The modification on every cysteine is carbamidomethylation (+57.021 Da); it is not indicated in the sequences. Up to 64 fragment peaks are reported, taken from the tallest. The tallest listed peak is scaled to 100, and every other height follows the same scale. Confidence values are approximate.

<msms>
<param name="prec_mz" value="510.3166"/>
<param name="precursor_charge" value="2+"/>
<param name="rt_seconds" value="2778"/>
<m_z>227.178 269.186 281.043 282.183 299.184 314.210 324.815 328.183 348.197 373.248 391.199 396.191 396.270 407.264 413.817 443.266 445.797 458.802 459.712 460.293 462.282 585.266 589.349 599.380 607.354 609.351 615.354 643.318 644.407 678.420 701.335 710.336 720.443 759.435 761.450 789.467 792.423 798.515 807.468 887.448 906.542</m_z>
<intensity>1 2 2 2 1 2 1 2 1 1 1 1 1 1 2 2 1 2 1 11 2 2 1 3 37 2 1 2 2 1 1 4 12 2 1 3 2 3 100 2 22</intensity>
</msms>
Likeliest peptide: IVSLFSVVR, almost certain
Modifications: none | Precursor error: +1.1 ppm | Cleavages seen: 5 of 8 | Measured neutral mass: 1018.619 Da | Order not fixed by the main ion series: S6-R9
Labelled peaks: b3-H2O = 282.183, y4-NH3 = 443.266, y4 = 460.293, y5-H2O = 589.349, y5 = 607.354, y6 = 720.443, y7-H2O = 789.467, y7 = 807.468, y8 = 906.542

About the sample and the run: This one is from Flavobacterium johnsoniae. Enzyme: trypsin. Mass spectrometer used: timsTOF Pro.